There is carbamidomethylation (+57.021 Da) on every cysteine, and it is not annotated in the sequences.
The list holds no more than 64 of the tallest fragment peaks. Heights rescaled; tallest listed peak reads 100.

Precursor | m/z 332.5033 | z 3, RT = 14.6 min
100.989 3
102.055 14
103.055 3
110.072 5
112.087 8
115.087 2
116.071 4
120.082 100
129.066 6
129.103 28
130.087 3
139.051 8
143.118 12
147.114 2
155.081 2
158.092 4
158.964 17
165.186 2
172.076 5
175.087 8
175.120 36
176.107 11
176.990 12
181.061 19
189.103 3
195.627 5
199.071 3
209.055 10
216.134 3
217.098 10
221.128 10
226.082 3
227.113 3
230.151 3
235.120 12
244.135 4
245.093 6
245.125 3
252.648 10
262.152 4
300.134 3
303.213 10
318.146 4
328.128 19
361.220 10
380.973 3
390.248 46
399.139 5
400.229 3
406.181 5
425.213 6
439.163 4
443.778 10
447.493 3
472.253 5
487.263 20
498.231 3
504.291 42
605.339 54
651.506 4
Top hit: ENFTNSKR
P(correct): 99%
Mods: none
Formula: C41H66N14O15
Matched intensity: 55%
Bond coverage: 5 of 7
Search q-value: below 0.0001
Order not shown by the fragments: E1-F3
Identified fragments: 175.120: y1 | 303.213: y2 | 390.248: y3 | 195.627: y3^2 | 504.291: y4 | 252.648: y4^2 | 605.339: y5 | 158.092: y1-17 | 487.263: y4-17 | 244.135: y4-17^2 | 425.213: y7-17^2 | 226.082: b2-18 | 102.055: a1 | 216.134: internal-SK | 112.087: imm R-17 | 120.082: imm F

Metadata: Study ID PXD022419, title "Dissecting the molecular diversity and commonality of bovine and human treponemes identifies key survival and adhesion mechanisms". The sample: material: cell pellet. The proteins had been digested by trypsin. Data acquired on Q Exactive.